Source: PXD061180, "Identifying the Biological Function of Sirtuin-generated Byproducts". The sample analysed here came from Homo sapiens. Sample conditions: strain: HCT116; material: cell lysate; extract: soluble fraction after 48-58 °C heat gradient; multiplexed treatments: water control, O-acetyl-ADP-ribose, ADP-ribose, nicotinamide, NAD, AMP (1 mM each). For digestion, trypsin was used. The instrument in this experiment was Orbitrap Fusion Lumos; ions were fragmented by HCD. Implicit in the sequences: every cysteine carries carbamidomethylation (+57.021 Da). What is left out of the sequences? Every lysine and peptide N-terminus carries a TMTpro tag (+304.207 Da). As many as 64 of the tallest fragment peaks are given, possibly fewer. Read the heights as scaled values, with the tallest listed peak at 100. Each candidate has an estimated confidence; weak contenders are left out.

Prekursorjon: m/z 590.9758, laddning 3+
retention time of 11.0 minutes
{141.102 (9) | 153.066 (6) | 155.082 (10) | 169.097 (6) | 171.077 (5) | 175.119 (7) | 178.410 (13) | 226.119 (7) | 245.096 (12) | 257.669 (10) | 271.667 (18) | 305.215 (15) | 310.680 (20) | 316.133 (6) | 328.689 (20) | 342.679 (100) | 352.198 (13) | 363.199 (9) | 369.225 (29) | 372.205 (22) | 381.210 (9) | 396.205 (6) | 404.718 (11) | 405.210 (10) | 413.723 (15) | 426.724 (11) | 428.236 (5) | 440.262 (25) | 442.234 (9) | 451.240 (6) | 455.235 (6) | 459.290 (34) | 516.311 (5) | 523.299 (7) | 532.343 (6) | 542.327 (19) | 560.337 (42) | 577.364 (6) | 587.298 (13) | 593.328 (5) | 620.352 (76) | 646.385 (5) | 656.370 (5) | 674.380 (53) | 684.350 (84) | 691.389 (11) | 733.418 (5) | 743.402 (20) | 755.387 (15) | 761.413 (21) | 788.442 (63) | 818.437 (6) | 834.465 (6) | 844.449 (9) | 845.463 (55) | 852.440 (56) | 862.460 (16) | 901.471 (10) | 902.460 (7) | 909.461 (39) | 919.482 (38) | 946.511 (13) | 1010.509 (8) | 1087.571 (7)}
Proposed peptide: PGTNSTGPAPM(+15.99)APPR
Probability: 99%
Other candidates: n/a
Formula: C69[13C]7H124N20[15N]2O24S
Calculated monoisotopic mass: 1769.9055 Da
Precursor mass error: +0.0 ppm
Intensity explained: 84%
Protein match: Transcription intermediary factor 1-beta (TRIM28, Q13263)
Location: 413-427
Observed mass: 1769.906 Da
Order not shown by the fragments: P1-G2
Ion assignments: 141.10 [internal PA-CO] | 155.08 [internal GP] | 169.10 [internal PA] | 175.12 [y1+] | 226.12 [internal GPA] | 245.10 [internal PM(+15.99)] | 305.22 [whole tag] | 310.68 [y6-CH4SO++] | 316.13 [internal APM(+15.99)] | 342.68 [y6++] | 352.20 [y3-NH3+] | 369.23 [y3+] | 426.72 [y8++] | 440.26 [y4+] | 455.24 [y9++] | 459.29 [b2+] | 523.30 [y5-CH4SO+] | 532.34 [a3+] | 542.33 [b3-H2O+] | 560.34 [b3+] | 587.30 [y5+] | 620.35 [y6-CH4SO+] | 646.39 [a4+] | 656.37 [b4-H2O+] | 674.38 [b4+] | 684.35 [y6+] | 691.39 [y7-CH4SO+] | 733.42 [a5+] | 743.40 [b5-H2O+] | 755.39 [y7+] | 761.41 [b5+] | 788.44 [y8-CH4SO+] | 834.47 [a6+] | 844.45 [b6-H2O+] | 845.46 [y9-CH4SO+] | 852.44 [y8+] | 862.46 [b6+] | 901.47 [b7-H2O+] | 902.46 [b7-NH3+] | 909.46 [y9+] | 919.48 [b7+] | 946.51 [y10-CH4SO+] | 1010.51 [y10+] | 1087.57 [b9+]